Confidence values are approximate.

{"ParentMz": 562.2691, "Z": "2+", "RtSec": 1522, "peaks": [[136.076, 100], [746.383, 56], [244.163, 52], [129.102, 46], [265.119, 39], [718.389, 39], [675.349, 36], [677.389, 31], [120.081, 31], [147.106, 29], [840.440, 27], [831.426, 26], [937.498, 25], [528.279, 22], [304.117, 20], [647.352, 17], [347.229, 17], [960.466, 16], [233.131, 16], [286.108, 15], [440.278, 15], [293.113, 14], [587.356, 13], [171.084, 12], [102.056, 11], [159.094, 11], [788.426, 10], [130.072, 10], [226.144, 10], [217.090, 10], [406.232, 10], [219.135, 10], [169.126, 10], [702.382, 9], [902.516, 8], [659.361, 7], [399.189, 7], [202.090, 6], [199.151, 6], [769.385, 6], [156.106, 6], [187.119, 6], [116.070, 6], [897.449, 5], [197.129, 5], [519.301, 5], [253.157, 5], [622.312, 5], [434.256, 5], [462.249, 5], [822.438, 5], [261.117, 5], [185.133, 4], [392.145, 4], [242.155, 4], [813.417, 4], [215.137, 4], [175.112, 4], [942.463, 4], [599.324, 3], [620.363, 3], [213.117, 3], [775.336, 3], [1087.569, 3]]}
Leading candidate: YEEDFPVPK - 0.99
Mods: none
Chemical formula: C53H74N10O17
Theoretical neutral mass: 1122.5233 Da
Bond coverage: 5 of 8
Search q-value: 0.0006
Order not shown by the fragments: F5-V7, P8-K9
Identified fragments: [(136.076, "immonium Y"), (244.163, "y2"), (129.102, "y1-H2O"), (265.119, "a2"), (120.081, "immonium F"), (831.426, "y7"), (960.466, "y8"), (293.113, "b2"), (587.356, "y5"), (102.056, "immonium E"), (702.382, "y6"), (392.145, "internal-EDF"), (813.417, "y7-H2O"), (942.463, "y8-H2O")]
Likely co-fragmented peptide: LREEFAPYGTITSAK [z=3] - y4 406.232, b4 528.279, y6 620.363, b5 675.349, b6 746.383, y8 840.440, y9 937.498

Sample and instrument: The enzyme used for digestion was trypsin.